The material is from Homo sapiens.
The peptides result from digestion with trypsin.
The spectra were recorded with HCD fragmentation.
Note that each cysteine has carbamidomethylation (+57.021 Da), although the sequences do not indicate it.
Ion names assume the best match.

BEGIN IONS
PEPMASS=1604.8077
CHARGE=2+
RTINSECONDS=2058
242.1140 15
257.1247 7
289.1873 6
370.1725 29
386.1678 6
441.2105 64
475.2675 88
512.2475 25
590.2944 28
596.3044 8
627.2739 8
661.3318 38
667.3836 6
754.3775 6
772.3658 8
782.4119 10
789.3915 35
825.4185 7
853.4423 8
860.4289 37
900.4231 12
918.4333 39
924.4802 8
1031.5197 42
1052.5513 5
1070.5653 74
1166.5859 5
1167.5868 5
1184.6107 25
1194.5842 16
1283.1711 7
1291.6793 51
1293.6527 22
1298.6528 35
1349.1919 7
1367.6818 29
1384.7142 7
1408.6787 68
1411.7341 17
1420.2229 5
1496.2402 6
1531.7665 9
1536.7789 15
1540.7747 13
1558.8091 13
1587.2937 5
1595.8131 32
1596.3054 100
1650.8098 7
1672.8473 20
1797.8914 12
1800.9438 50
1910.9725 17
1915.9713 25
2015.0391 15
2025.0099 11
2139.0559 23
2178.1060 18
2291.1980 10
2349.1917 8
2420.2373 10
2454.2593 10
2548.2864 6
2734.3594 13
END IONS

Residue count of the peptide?
28 residues.

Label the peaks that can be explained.
b2 242.1140 | internal QQ 257.1247 | y3 289.1873 | b3 370.1725 | internal QAAD 386.1678 | b4 441.2105 | y4 475.2675 | b5 512.2475 | y5 590.2944 | internal PLAQAD 596.3044 | b6 627.2739 | y6 661.3318 | y7-NH3 772.3658 | y7 789.3915 | y8 860.4289 | b8-H2O 900.4231 | b8 918.4333 | b9 1031.5197 | y10-H2O 1052.5513 | y10 1070.5653 | a10 1166.5859 | y11-NH3 1167.5868 | y11 1184.6107 | b10 1194.5842 | y22-NH3²⁺ 1283.1711 | y22²⁺ 1291.6793 | b11 1293.6527 | y12 1298.6528 | y23²⁺ 1349.1919 | b24²⁺ 1367.6818 | y24²⁺ 1384.7142 | b12 1408.6787 | y13 1411.7341 | y25²⁺ 1420.2229 | b26²⁺ 1496.2402 | b27²⁺ 1531.7665 | b13 1536.7789 | y14 1558.8091 | p-H2O²⁺ 1595.8131 | p-NH3²⁺ 1596.3054 | b14 1650.8098 | y15 1672.8473 | b15 1797.8914 | y16 1800.9438 | b16 1910.9725 | y17 1915.9713 | y18 2015.0391 | b17 2025.0099 | b18 2139.0559 | y19 2178.1060 | y20 2291.1980 | b20 2349.1917 | b21 2420.2373 | y21 2454.2593 | b22 2548.2864 | b24 2734.3594

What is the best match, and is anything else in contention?
[+42.0106]-AQQAADKYLYVDKNFINNPLAQADWAAK
Confidence: 99%
Other contenders: none

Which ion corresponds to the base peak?
m/z 1596.3054 = p-NH3²⁺; the whole peptide after loss of ammonia.

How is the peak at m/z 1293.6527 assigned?
The ion observed at m/z 1293.6527 is b11. It represents the first 11 residues (AQQAADKYLYV), charge 1+.

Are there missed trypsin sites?
Total missed: 2 (after K7 and K13).